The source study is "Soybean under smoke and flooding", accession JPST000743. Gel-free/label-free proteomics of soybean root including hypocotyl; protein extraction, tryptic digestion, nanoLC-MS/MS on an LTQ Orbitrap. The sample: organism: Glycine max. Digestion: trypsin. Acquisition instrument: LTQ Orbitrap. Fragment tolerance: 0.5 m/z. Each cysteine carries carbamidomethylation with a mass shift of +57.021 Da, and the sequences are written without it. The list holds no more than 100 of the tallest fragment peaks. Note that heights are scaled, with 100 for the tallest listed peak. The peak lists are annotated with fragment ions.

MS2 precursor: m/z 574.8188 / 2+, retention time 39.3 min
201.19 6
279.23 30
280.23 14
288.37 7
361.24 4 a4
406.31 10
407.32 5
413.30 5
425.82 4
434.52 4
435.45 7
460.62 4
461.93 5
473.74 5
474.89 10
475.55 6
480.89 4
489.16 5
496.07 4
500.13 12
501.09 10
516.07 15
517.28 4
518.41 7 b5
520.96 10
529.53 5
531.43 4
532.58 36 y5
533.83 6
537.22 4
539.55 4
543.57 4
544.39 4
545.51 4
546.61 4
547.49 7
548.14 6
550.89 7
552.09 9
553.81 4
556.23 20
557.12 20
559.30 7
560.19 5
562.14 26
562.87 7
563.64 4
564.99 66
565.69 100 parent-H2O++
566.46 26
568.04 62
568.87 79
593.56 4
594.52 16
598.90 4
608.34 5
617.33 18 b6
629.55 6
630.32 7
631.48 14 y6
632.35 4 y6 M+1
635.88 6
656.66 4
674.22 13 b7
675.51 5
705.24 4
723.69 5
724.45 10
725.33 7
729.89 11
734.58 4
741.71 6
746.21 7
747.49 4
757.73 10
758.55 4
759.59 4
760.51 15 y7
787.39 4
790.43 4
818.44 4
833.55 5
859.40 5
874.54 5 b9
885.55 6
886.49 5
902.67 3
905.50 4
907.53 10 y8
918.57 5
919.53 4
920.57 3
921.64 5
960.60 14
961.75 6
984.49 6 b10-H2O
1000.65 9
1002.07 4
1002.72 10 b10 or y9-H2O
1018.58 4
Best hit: AGLFEVGSLQK
Certainty: 99%
Mods: none
Formula: C52H85N13O16
Mass error: -0.6 ppm
Matched intensity: 23%
Bonds covered: 6 of 10
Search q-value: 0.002
Neutral mass: 1147.623 Da
Stretches of unproven order: A1-L3, S8-L9, Q10-K11